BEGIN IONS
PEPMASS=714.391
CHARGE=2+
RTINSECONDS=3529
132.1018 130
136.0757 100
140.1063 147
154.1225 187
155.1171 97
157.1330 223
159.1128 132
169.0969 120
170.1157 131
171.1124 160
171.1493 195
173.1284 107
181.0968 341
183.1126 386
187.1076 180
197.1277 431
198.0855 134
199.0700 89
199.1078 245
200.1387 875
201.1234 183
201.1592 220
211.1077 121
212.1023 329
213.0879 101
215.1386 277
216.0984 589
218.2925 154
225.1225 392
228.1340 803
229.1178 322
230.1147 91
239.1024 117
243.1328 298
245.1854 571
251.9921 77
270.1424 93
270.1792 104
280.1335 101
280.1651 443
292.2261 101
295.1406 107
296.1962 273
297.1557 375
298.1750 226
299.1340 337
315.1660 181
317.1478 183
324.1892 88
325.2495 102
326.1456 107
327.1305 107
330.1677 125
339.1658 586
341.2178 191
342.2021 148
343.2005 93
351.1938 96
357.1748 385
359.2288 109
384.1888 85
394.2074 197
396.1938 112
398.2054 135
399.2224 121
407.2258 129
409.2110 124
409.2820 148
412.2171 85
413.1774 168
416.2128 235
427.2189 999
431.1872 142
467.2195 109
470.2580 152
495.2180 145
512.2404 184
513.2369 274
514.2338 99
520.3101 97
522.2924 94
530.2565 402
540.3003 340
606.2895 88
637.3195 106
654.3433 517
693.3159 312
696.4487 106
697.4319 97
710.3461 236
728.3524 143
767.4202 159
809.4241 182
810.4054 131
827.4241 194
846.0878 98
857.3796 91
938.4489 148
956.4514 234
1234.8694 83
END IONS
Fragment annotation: 132.1018 y1 +L; 245.1854 y2 +L; 359.2288 y3 +N; 187.1076 b2 +VS; 315.1660 b3 +Q; 416.2128 b4 +T; 530.2565 b5 +N; 728.3524 b7 +PT; 827.4241 b8 +V; 341.2178 y3-H2O; 342.2021 y3-NH3; 169.0969 b2-H2O; 297.1557 b3-H2O; 398.2054 b4-H2O; 512.2404 b5-H2O; 710.3461 b7-H2O; 810.4054 b8-NH3; 938.4489 b9-H2O; 159.1128 a2; 280.1651 int PTV-H2O; 298.1750 int PTV; 299.1340 int SQT-H2O; 317.1478 int SQT; 330.1677 int TVE; 339.1658 int ELN-H2O; 357.1748 int ELN; 412.2171 int NPTV; 427.2189 int PTVE; 431.1872 int SQTN; 470.2580 int ELNL; 540.3003 int PTVEL; 654.3433 int PTVELN
Ranked matches:
* VSQTNPTVELNLL (confidence 99%)
Formula: C62H106N16O22
Theoretical neutral mass: 1426.7668 Da
Cleavages seen: 9 of 12
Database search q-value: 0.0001
Precursor neutral mass: 1426.767 Da
Order taken from the database: V1-S2, P6-T7, E9-L10

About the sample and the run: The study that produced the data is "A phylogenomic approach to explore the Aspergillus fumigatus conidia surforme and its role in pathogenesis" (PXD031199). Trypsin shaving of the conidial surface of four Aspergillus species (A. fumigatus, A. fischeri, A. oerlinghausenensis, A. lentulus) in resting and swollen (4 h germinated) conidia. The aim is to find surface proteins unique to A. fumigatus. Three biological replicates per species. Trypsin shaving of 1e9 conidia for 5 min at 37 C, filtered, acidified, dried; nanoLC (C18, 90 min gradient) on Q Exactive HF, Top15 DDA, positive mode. Conditions of this sample: material: conidial surface peptides (trypsin shaving); medium: potato dextrose agar. Digestion of the proteins employed trypsin. The spectra were recorded on Q Exactive HF.